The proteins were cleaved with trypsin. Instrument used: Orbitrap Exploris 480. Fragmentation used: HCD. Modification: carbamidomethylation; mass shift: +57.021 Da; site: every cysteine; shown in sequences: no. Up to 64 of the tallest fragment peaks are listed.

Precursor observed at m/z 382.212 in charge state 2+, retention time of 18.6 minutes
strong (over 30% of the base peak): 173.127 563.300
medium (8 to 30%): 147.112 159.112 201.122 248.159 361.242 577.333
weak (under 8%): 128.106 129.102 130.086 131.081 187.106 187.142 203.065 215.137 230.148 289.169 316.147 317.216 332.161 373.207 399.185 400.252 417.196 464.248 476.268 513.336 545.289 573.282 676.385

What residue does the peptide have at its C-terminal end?
Lysine, i.e. K.

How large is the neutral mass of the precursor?
(m/z − 1.00728) × 2 = 762.409 Da.

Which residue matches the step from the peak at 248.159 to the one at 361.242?
Difference 113.083, in line with leucine or isoleucine (L/I) (residue mass 113.084).

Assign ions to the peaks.
- 147.112: y1
- 248.159: y2
- 361.242: y3
- 476.268: y4
- 563.300: y5
- 676.385: y6
- 201.122: b2
- 129.102: y1-H2O
- 130.086: y1-NH3
- 230.148: y2-H2O
- 545.289: y5-H2O
- 173.127: a2
- 373.207: precursor-H2O++
- 187.142: int LT-CO
- 203.065: int SD
- 215.137: int LT
- 316.147: int ISD
- 417.196: int SDLT

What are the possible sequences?
  SISDLTK: confident, 99%

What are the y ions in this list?
y1, y2, y3, y4, y5 and y6.

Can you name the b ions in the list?
b2.

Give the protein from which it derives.
DNA repair protein rad-50 (rad-50, O44199), residues 1091 to 1097; it is shared, with other genes numbering 1.

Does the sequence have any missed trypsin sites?
Missed sites: 0.